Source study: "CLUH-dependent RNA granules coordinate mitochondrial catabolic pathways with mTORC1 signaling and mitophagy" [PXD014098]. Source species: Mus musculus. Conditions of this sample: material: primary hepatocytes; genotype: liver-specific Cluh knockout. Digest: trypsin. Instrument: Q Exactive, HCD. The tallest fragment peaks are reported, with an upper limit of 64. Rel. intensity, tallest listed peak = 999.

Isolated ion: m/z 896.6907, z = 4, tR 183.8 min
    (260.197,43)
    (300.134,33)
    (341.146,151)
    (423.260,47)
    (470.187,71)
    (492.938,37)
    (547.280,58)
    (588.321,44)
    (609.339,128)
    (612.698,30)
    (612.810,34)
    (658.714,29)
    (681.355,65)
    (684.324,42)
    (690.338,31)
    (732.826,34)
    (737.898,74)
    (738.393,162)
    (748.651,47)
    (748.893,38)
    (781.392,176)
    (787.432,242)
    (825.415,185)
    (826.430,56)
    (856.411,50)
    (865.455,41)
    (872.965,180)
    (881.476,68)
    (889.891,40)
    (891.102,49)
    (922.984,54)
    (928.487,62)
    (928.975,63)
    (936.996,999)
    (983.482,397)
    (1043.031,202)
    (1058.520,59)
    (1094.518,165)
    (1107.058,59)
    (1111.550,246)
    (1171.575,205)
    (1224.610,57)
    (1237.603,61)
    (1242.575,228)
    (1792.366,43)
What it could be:
- LPRC[+57.0215]NLEIIDHIVGNQPDQEMQSASEWYLK, near certain
Modifications: carbamidomethylation on C4
Formula: C156H243N43O50S2
Theoretical neutral mass: 3582.7235 Da
Matched intensity: 77%
From protein: 4-hydroxyphenylpyruvate dioxygenase (Hpd, P49429)
Residues: 173-202
Labelled peaks: 260.197 (y2+) | 423.260 (y3+) | 609.339 (y4+) | 825.415 (y6+) | 983.482 (y8+) | 1111.550 (y9+) | 1242.575 (y10+) | 681.355 (b11++) | 737.898 (b12++) | 787.432 (b13++) | 872.965 (b15++) | 936.996 (b16++) | 1043.031 (b18++) | 1107.058 (b19++) | 1171.575 (b20++) | 781.392 (b20+++) | 1094.518 (y9-NH3+) | 928.487 (b16-NH3++) | 1792.366 (p++) | 341.146 (int QPD) | 470.187 (int PDQE)